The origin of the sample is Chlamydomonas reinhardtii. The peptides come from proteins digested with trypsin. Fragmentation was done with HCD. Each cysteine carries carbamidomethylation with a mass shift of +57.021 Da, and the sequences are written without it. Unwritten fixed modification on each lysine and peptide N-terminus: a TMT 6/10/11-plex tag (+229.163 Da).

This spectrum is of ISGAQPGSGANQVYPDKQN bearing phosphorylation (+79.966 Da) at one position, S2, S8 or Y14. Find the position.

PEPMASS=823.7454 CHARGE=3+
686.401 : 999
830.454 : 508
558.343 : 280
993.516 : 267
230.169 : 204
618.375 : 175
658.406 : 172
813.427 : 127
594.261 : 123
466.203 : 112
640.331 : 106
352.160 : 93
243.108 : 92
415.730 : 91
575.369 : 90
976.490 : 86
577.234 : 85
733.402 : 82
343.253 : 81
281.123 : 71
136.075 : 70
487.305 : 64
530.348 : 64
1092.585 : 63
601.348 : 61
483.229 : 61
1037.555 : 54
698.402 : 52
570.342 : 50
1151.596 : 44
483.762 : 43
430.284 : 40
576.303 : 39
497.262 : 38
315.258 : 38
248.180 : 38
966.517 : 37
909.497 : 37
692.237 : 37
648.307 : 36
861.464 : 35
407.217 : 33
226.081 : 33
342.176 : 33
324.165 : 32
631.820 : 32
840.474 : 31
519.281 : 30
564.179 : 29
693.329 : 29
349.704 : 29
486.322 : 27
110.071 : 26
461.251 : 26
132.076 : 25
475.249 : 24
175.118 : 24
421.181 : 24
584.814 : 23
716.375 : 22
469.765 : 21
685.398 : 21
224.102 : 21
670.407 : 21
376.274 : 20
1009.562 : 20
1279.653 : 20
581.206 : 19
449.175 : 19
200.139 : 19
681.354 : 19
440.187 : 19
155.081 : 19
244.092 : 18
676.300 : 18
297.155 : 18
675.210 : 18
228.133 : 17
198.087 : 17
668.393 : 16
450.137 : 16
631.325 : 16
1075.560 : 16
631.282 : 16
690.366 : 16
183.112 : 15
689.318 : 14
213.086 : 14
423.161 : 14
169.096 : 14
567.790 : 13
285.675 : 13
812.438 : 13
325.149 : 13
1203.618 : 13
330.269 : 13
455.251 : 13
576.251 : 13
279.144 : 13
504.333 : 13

Modification site S8, peptide ISGAQPGS[+79.9663]GANQVYPDKQN. Ion(s) b3 at 487.305, b4 at 558.343 and b5 at 686.401: match for S8, no match for S2. y6++ at 497.262, y6 at 993.516 and y7 at 1092.585 can be matched with the modification on S8, but not with it on Y14.

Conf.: 0.99
Assigned peaks:
618.375 → y3
733.402 → y4
830.454 → y5
415.730 → y5++
993.516 → y6
497.262 → y6++
1092.585 → y7
343.253 → b1
430.284 → b2
487.305 → b3
558.343 → b4
686.401 → b5
840.474 → b7
243.108 → y2-H2O
244.092 → y2-NH3
601.348 → y3-NH3
716.375 → y4-NH3
812.438 → y5-H2O
813.427 → y5-NH3
407.217 → y5-NH3++
976.490 → y6-NH3
1075.560 → y7-NH3
1203.618 → y8-NH3
668.393 → b5-H2O
909.497 → b8-H3PO4
966.517 → b9-H3PO4
1037.555 → b10-H3PO4
1151.596 → b11-H3PO4
1279.653 → b12-H3PO4
315.258 → a1
530.348 → a4
658.406 → a5
155.081 → PG internal
200.139 → QV-CO internal
213.086 → PD internal
228.133 → QV internal
297.155 → AQP internal
342.176 → NQV internal
450.137 → QPGS[+79.9663] internal
486.322 → KQ internal
564.179 → PGS[+79.9663]GAN internal
570.342 → PDK internal
698.402 → PDKQ internal
136.075 → immonium Y
230.169 → intact tag